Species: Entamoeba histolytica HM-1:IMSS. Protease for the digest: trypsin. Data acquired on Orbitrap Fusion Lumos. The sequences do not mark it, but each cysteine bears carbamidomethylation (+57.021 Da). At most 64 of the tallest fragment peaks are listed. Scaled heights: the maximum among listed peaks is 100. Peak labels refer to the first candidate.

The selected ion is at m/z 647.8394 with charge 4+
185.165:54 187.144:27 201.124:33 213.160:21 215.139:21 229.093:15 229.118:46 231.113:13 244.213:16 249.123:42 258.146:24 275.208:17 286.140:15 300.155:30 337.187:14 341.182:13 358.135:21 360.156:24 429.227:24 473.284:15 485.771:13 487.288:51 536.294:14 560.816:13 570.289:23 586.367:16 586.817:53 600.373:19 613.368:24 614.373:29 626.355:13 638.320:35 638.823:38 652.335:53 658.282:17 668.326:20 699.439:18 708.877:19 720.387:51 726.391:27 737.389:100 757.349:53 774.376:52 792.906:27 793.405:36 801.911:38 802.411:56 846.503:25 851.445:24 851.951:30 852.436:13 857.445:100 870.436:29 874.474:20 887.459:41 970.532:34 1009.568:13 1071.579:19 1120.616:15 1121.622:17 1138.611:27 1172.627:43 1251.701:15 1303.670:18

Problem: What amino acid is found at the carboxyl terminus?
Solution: Residue: lysine (K).

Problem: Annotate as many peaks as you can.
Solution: 185.165 = a2 | 187.144 = int(TI-CO) | 201.124 = int(VE-CO) | 213.160 = b2 | 215.139 = int(TI) | 229.093 = int(NN) | 229.118 = int(VE) | 258.146 = y2-NH3 | 286.140 = int(VEG) | 300.155 = int(EGL) | 358.135 = int(NNE) | 429.227 = y8 2+ | 485.771 = y9 2+ | 536.294 = y10 2+ | 570.289 = b5 | 586.817 = y11 2+ | 652.335 = y12 2+ | 708.877 = y13 2+ | 720.387 = y7 | 737.389 = y14 2+ | 757.349 = b7-NH3 | 774.376 = b7 | 792.906 = y15-H2O 2+ | 793.405 = y15-NH3 2+ | 801.911 = y15 2+ | 802.411 = y15 2+ M+1 | 851.445 = y16 2+ | 851.951 = y16 2+ M+1 | 857.445 = y8 | 870.436 = b8-NH3 | 887.459 = b8 | 970.532 = y9 | 1071.579 = y10 | 1172.627 = y11 | 1303.670 = y12

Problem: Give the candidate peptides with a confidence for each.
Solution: VINNEFGIVEGLMTTIHATTATQK
Certainty: confident
Further peaks fit a co-eluting peptide: EFTLAEIEYFVLPDKK, charge 3, m/z 648.01; its peaks: 275.208 = y2 | 487.288 = y4 | 600.373 = y5 | 699.439 = y6 | 846.503 = y7 | 1009.568 = y8 | 1138.611 = y9 | 1251.701 = y10